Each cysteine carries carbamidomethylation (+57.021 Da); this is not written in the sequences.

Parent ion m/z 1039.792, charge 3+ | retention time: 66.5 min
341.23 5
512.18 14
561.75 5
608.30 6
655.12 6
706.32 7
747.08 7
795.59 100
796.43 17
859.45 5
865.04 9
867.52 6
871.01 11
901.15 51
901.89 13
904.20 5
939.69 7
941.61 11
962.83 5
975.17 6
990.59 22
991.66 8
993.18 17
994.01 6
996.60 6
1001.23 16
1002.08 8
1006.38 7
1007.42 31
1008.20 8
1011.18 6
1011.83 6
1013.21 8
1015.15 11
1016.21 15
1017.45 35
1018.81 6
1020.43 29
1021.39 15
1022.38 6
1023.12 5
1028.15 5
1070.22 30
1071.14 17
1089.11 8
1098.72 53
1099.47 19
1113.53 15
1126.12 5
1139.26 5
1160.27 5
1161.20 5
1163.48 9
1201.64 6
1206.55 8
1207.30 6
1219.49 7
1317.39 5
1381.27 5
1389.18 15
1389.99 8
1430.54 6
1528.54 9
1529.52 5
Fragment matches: y3 +PPK at 341.23 | y8 at 867.52 | y9²⁺ +R at 512.18 | y13²⁺ at 747.08 | y14²⁺ +P at 795.59 | y16²⁺ +PN at 901.15 | y18²⁺ +PS at 993.18 | y20²⁺ +PG at 1070.22 | y21²⁺ +G at 1098.72 | y22²⁺ +E at 1163.48 | y23²⁺ +S at 1206.55 | y25³⁺ +PT at 871.01 | b6 at 706.32 | b13 at 1317.39 | b15 +PN at 1528.54 | b26²⁺ at 1389.18 | b6-H3PO4 at 608.30 | b8-H2O at 904.20 | b13-H3PO4 at 1219.49 | b15-H3PO4 at 1430.54 | p-H3PO4³⁺ at 1007.42 | b15 M+1 at 1529.52
Ranking:
* [-17.0265]-QNS[+79.9663]DPTSEGPGPSPNPPSWVRPDNEAPPK: leaning, 75%
* [-17.0265]-QNSDPT[+79.9663]SEGPGPSPNPPSWVRPDNEAPPK: doubtful, 20%
Source protein: Misshapen-like kinase 1 (Mink1, Q9JM52)
Position in protein: 642-670
Observed mass: 3116.354 Da

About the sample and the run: The sample derives from Mus musculus. The sample: material: hippocampus; time: 9 months of age; extract: TiO2-enriched phosphopeptides. The digestion used trypsin. Setup: LTQ Orbitrap Elite, CID. Low-resolution MS/MS; allow 0.5 m/z on fragment masses.